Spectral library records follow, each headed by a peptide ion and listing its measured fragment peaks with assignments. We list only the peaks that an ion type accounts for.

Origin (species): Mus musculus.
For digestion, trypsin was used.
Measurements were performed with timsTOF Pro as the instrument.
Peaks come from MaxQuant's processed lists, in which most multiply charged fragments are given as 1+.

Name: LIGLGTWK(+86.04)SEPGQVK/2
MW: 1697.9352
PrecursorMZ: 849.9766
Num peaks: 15
374.239 3 y3
528.307 15 y5
537.335 2 b6-H2O
555.359 4 b6
741.434 7 b7
744.383 6 y7
784.433 2 y14-H2O++
955.549 2 b8
958.511 8 y8
1144.582 5 y9
1171.652 2 b10
1302.669 2 y11
1472.776 18 y13
1552.838 3 b14
1698.942 100 precursor
Confidence: high

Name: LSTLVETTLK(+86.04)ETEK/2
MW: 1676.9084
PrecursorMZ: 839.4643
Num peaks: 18
401.238 5 internal STLV
415.251 18 b4
445.228 9 internal K(+86.04)ET
486.330 20 a5
506.249 23 y4
514.325 32 b5
625.354 15 b6-H2O
643.367 28 b6
720.383 12 y5
726.410 8 b7-H2O
830.464 9 precursor-H2O++
833.463 29 y6
940.538 10 b9-H2O
1035.558 55 y8
1146.593 6 y9-H2O
1164.603 100 y9
1263.669 18 y10
1376.747 12 y11
Confidence: high